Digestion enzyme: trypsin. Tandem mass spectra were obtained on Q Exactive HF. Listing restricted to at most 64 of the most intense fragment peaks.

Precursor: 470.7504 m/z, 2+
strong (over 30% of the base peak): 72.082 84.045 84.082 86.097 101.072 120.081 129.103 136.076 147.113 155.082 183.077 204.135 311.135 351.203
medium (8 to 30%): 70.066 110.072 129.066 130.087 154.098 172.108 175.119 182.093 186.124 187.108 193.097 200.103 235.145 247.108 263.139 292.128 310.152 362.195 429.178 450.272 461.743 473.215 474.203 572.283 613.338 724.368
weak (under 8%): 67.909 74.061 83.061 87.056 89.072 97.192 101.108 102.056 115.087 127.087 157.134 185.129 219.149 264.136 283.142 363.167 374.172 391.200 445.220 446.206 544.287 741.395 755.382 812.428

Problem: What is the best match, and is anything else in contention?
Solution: QAQYVFGK
Conf.: very strong, 99%

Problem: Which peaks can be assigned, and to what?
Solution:
y1	147.113
y2	204.135
y3	351.203
y4	450.272
y5	613.338
y6	741.395
y7	812.428
b2	200.103
y1-H2O	129.103
y1-NH3	130.087
y2-H2O	186.124
y2-NH3	187.108
y6-NH3	724.368
b2-H2O	182.093
b2-NH3	183.077
b3-H2O	310.152
b3-NH3	311.135
b4-H2O	473.215
b4-NH3	474.203
b5-H2O	572.283
a1	101.072
a2	172.108
precursor-H2O²⁺	461.743
internal-YV-CO	235.145
internal-YV	263.139
internal-QY-CO	264.136
internal-QY	292.128
internal-AQY	363.167
internal-QYV	391.200
imm V	72.082
imm Q-NH3	84.045
imm K-NH3	84.082
imm K	101.108
imm F	120.081
imm Y	136.076

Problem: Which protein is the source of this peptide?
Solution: Vitellogenin A (VgA, A0A1L5LBJ0, Locusta migratoria), residues 574 to 581.